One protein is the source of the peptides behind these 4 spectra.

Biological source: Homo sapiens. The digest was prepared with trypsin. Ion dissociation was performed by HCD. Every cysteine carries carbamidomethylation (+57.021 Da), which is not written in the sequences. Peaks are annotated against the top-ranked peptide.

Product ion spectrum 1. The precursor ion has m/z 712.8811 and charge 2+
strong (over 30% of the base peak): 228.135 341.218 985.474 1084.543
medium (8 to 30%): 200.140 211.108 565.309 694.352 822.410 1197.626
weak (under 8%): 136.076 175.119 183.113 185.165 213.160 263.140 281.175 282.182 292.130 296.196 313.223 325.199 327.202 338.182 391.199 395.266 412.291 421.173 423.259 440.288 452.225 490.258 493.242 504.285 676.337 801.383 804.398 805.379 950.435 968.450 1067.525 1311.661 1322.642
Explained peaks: 136.076 (imm. Y), 175.119 (y_1), 185.165 (internal IV-CO), 200.140 (a_2), 211.108 (b_2-NH3), 213.160 (internal IV), 228.135 (b_2), 263.140 (internal VY), 292.130 (internal YQ), 313.223 (a_3), 327.202 (internal NIV), 338.182 (y_2), 341.218 (b_3), 391.199 (internal VYQ), 412.291 (a_4), 421.173 (internal YQE), 423.259 (b_4-NH3), 440.288 (b_4), 452.225 (y_3), 493.242 (y_7²⁺), 504.285 (internal IVYQ), 565.309 (y_4), 676.337 (y_5-H2O), 694.352 (y_5), 804.398 (y_6-H2O), 805.379 (y_6-NH3), 822.410 (y_6), 968.450 (y_7-NH3), 985.474 (y_7), 1067.525 (y_8-NH3), 1084.543 (y_8), 1197.626 (y_9), 1311.661 (y_10)
Top candidate: INIVYQELNYR (confidence 0.99)

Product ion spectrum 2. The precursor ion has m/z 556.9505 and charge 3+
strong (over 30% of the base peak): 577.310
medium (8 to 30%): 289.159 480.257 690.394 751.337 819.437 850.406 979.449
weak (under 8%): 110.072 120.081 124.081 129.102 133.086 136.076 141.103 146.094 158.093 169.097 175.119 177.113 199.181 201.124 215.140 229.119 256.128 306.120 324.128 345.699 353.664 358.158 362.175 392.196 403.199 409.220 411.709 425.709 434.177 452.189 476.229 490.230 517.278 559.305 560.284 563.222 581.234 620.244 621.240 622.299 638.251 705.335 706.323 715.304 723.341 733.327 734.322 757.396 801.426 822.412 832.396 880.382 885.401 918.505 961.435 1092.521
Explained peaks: 110.072 (imm. H), 120.081 (imm. F), 141.103 (internal PA-CO), 158.093 (y_1-NH3), 169.097 (internal PA), 175.119 (y_1), 201.124 (internal VE-CO), 229.119 (internal VE), 256.128 (internal PAS), 289.159 (y_5²⁺), 306.120 (b_3-H2O), 324.128 (b_3), 345.699 (y_6²⁺), 392.196 (y_3-NH3), 403.199 (internal PASF), 409.220 (y_3), 425.709 (b_8²⁺), 434.177 (b_4-H2O), 452.189 (b_4), 480.257 (y_4), 490.230 (b_9²⁺), 559.305 (y_5-H2O), 560.284 (y_5-NH3), 563.222 (b_5-H2O), 577.310 (y_5), 581.234 (b_5), 620.244 (b_6-H2O), 622.299 (b_12-NH3²⁺), 638.251 (b_6), 690.394 (y_6), 723.341 (a_7), 733.327 (b_7-H2O), 751.337 (b_7), 801.426 (y_7-H2O), 819.437 (y_7), 822.412 (a_8), 832.396 (b_8-H2O), 850.406 (b_8), 918.505 (y_8), 961.435 (b_9-H2O), 979.449 (b_9)
Top candidate: EGHQEGLVELPASFR (confidence 0.99)

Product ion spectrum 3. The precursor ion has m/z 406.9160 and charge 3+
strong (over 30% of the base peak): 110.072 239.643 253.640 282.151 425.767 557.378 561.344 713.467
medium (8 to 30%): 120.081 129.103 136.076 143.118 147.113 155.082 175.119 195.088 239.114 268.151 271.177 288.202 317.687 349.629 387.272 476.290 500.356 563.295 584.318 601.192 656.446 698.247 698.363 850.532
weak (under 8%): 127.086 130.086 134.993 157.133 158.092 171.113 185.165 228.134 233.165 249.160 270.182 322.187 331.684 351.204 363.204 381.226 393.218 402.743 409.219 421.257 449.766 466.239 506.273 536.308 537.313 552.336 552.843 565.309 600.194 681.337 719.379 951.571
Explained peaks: 110.072 (imm. H), 127.086 (a_2), 143.118 (internal GI-CO), 155.082 (b_2), 158.092 (y_1-NH3), 171.113 (internal GI), 175.119 (y_1), 195.088 (internal HG), 239.114 (internal TH), 253.640 (b_5²⁺), 270.182 (internal VGL), 271.177 (y_2-NH3), 282.151 (b_6²⁺), 288.202 (y_2), 331.684 (b_7²⁺), 351.204 (b_4-H2O), 387.272 (y_3), 409.219 (internal GITH), 425.767 (y_8²⁺), 476.290 (y_9²⁺), 500.356 (y_4), 506.273 (b_5), 552.336 (y_11-H2O²⁺), 552.843 (y_11-H2O²⁺ M+1), 557.378 (y_5), 561.344 (y_11²⁺), 563.295 (b_6), 656.446 (y_6), 713.467 (y_7), 719.379 (b_8), 850.532 (y_8), 951.571 (y_9)
Top candidate: PGITHGVGLVLR (confidence 0.99)

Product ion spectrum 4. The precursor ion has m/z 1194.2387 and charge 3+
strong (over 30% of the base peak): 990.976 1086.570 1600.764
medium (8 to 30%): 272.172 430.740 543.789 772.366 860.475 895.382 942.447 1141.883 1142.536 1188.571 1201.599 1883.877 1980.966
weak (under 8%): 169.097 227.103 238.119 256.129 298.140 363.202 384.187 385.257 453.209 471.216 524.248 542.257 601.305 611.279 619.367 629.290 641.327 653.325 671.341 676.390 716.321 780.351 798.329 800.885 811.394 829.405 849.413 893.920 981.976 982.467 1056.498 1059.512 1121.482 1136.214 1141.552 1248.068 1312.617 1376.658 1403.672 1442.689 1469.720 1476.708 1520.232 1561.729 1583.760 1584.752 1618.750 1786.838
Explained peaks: 169.097 (internal PA), 227.103 (internal PE), 238.119 (b_3-H2O), 256.129 (b_3), 272.172 (y_2), 298.140 (internal PEA), 363.202 (internal PPPA), 384.187 (internal PASGA), 385.257 (y_3), 430.740 (y_8²⁺), 453.209 (b_6-H2O), 471.216 (b_6), 524.248 (b_7-H2O), 542.257 (b_7), 543.789 (y_10²⁺), 601.305 (y_11²⁺), 611.279 (b_8-H2O), 619.367 (y_5), 629.290 (b_8), 671.341 (b_15²⁺), 676.390 (y_6), 716.321 (b_9), 772.366 (y_15-H2O²⁺), 800.885 (b_17²⁺), 811.394 (b_10-H2O), 829.405 (b_10), 849.413 (b_18²⁺), 860.475 (y_8), 893.920 (y_18²⁺), 942.447 (y_19²⁺), 981.976 (b_21²⁺), 982.467 (y_20-NH3²⁺), 990.976 (y_20²⁺), 1056.498 (y_21²⁺), 1086.570 (y_10), 1141.552 (y_35³⁺), 1141.883 (y_35³⁺ M+1), 1188.571 (precursor-NH3³⁺), 1201.599 (y_11), 1248.068 (b_27²⁺), 1312.617 (y_26²⁺), 1376.658 (y_27²⁺), 1403.672 (y_13), 1469.720 (b_16), 1476.708 (y_29²⁺), 1520.232 (y_30²⁺), 1561.729 (y_15), 1600.764 (b_17), 1618.750 (y_16), 1786.838 (y_18), 1883.877 (y_19)
Top candidate: ASPASGASSIKPEASQMPPPAGGTSDDPEPSGPHLPR (confidence 0.98)

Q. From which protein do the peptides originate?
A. Epithelial sodium channel subunit delta (SCNN1D, P51172).

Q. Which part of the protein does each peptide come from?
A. EGHQEGLVELPASFR (207-221), PGITHGVGLVLR (462-473), INIVYQELNYR (665-675), ASPASGASSIKPEASQMPPPAGGTSDDPEPSGPHLPR (739-775).

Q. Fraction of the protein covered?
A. They cover 9% of the protein, 75 of its 802 residues.